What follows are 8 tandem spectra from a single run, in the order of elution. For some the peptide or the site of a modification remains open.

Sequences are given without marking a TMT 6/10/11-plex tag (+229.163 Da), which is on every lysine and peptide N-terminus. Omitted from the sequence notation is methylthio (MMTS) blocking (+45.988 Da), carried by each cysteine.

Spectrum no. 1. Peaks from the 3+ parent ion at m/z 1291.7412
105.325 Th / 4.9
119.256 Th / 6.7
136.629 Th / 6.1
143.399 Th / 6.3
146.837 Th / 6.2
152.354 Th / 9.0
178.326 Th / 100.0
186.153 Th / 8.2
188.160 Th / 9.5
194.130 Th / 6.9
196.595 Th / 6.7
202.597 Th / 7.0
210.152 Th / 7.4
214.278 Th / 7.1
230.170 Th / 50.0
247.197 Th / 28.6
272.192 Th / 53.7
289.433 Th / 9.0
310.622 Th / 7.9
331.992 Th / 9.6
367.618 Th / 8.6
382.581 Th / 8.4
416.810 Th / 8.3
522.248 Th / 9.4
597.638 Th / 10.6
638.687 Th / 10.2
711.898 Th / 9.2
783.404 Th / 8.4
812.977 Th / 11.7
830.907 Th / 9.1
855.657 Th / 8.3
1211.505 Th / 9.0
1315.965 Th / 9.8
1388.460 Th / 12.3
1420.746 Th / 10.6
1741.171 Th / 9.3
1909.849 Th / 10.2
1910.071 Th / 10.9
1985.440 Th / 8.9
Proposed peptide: no confident match

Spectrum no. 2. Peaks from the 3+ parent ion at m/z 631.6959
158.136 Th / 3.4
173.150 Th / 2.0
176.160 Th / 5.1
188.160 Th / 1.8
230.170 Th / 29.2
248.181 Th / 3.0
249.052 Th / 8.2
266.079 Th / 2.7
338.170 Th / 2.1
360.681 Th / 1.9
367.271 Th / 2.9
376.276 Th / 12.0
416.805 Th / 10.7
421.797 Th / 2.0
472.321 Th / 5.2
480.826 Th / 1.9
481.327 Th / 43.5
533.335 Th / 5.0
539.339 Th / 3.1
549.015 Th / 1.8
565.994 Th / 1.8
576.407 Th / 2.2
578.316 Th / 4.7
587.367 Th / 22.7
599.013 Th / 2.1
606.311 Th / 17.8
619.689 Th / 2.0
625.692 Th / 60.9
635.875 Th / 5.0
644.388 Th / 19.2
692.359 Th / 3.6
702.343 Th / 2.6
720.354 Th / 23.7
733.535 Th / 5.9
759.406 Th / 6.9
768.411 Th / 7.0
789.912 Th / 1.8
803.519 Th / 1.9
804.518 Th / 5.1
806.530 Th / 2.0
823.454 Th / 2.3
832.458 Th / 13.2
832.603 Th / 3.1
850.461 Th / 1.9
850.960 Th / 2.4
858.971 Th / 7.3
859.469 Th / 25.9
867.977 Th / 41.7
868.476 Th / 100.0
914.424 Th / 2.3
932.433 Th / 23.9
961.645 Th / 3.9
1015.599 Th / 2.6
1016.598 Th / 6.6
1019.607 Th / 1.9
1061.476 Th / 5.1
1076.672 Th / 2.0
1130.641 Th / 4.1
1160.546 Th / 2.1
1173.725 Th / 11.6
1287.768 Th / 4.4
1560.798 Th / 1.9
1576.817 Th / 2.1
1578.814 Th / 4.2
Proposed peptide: no confident match

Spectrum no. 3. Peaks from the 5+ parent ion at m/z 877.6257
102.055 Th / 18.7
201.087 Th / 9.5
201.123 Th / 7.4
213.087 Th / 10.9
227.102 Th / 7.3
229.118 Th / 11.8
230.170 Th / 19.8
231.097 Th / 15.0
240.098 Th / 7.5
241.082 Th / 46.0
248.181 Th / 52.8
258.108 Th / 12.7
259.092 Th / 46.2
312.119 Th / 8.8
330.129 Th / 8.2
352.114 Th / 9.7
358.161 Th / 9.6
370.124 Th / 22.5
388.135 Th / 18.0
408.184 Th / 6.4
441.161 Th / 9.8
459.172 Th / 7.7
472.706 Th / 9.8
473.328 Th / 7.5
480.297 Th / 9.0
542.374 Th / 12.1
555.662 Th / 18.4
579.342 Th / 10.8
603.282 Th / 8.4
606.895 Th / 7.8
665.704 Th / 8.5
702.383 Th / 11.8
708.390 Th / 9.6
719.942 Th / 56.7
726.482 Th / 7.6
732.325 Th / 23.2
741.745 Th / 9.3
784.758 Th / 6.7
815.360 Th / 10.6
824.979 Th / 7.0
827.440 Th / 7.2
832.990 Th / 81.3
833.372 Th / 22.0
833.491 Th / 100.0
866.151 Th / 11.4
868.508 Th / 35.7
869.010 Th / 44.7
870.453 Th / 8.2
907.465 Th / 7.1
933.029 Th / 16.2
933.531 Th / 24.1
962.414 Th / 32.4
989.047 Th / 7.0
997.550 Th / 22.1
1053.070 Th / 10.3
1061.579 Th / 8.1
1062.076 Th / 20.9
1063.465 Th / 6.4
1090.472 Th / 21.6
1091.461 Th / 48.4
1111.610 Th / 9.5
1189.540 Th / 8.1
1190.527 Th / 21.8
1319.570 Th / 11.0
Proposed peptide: no confident match

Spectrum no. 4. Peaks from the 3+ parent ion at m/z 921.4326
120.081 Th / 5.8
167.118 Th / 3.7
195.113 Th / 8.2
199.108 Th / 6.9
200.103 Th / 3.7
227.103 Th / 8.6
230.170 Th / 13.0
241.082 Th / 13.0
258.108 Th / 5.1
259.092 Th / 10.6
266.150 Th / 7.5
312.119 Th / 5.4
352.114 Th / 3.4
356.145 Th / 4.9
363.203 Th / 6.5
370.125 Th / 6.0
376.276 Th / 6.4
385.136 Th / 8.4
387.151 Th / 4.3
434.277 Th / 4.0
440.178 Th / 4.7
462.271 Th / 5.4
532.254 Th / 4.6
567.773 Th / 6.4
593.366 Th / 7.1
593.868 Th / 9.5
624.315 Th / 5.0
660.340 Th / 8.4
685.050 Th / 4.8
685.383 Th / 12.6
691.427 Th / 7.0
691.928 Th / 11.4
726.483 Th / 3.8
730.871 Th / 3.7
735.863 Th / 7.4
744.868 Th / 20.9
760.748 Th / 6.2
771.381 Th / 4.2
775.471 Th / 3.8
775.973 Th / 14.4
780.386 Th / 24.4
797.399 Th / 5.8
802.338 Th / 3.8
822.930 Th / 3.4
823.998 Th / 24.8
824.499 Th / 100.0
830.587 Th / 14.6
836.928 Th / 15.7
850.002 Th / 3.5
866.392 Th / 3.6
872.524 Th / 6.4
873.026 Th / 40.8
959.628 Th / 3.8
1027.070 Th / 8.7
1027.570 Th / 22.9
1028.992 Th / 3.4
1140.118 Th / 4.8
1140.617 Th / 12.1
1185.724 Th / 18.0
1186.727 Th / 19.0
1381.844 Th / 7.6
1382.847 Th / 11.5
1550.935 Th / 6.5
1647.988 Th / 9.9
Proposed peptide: no peptide assigned

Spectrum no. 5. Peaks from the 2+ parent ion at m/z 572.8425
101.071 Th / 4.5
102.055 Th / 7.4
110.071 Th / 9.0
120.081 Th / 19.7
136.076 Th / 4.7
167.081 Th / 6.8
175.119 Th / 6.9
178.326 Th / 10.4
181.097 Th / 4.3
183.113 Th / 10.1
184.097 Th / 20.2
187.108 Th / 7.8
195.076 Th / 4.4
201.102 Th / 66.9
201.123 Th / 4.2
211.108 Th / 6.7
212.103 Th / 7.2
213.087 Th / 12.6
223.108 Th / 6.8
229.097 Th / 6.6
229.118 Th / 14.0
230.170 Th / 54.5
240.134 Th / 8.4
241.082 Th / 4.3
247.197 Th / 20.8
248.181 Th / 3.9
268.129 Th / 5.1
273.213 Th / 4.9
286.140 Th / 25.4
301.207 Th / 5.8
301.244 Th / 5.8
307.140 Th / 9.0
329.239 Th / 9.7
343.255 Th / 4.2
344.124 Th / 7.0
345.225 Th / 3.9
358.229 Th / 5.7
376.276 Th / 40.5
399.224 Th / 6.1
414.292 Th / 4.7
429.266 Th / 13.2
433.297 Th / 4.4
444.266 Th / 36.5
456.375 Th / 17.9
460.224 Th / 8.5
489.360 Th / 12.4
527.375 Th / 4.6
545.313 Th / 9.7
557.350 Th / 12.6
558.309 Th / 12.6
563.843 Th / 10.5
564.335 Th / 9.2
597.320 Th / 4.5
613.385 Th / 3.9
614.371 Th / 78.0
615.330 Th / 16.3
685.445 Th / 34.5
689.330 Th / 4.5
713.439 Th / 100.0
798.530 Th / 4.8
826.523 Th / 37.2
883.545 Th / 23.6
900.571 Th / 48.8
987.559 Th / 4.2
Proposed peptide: no peptide assigned

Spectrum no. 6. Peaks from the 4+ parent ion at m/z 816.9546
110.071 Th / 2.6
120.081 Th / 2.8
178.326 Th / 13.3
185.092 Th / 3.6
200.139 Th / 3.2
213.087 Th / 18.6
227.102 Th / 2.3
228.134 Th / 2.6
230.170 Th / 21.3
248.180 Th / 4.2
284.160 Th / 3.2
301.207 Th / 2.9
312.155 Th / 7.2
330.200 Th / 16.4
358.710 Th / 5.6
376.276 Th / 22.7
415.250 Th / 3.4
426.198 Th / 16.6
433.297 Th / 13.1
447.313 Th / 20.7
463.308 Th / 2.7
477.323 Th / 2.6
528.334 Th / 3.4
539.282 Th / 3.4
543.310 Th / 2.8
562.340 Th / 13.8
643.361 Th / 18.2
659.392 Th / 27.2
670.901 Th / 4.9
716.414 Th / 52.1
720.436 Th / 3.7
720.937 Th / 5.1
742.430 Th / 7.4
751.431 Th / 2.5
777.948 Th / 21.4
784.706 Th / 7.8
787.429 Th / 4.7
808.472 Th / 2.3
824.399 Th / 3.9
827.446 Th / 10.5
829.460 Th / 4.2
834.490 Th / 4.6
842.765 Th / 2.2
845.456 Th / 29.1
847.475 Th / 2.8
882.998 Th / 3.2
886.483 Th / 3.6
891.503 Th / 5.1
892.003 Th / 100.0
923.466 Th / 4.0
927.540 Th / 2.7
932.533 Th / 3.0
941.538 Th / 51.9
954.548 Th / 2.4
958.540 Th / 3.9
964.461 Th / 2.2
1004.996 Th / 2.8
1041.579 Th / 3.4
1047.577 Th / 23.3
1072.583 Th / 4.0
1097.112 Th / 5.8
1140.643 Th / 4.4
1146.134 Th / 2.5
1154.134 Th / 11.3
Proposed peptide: unknown

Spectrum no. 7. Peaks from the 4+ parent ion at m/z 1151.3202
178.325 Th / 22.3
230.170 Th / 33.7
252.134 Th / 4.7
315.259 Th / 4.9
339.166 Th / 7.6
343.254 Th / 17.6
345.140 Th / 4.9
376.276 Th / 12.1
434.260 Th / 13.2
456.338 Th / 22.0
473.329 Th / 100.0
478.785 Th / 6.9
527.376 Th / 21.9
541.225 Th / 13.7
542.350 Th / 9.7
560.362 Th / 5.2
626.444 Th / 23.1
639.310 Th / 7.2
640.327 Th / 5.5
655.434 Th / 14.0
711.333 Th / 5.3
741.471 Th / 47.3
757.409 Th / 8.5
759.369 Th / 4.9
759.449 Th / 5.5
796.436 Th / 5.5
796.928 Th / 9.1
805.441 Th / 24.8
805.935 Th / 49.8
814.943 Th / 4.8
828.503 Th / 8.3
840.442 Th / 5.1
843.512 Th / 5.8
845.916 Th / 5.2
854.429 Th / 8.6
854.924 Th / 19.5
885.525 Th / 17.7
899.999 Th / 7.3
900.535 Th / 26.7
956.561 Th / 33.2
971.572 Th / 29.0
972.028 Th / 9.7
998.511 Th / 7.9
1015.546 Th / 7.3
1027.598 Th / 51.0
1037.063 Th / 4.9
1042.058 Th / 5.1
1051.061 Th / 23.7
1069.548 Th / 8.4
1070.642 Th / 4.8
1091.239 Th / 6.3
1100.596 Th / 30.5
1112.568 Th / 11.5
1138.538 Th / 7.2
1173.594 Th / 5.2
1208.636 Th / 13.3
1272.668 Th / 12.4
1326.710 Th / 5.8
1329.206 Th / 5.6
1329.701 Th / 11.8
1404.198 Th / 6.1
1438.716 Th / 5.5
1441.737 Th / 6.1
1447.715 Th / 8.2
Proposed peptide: unidentified

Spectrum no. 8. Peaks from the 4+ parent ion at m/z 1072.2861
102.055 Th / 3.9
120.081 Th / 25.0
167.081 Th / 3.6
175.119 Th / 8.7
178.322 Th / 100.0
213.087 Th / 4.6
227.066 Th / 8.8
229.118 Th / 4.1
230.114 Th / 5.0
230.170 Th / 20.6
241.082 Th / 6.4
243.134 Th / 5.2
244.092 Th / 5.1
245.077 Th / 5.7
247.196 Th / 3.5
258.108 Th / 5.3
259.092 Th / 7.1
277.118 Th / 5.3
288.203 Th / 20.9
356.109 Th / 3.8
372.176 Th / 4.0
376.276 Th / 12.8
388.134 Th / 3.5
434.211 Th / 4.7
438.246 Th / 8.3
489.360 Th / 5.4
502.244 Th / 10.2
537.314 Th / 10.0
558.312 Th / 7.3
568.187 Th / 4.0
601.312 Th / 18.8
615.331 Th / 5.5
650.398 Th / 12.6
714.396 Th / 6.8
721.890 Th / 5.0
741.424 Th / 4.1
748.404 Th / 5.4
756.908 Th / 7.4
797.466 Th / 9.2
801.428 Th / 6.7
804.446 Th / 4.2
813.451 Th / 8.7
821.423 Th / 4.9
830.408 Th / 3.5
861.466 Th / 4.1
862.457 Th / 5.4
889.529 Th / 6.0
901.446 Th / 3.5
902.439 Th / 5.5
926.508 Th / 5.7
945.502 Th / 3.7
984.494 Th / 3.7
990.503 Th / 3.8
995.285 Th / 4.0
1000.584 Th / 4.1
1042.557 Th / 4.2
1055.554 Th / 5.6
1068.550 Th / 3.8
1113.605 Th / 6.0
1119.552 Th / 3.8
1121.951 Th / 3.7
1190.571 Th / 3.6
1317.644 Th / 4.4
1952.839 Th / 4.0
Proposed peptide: not identified

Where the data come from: Sampled organism(s): Mus musculus. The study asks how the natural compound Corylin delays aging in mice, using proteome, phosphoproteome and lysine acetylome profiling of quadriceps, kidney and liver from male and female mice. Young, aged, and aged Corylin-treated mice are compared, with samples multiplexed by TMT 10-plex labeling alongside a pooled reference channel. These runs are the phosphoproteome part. The protein sample was treated with trypsin for digestion. The experiment used Orbitrap Fusion Lumos as its mass spectrometer.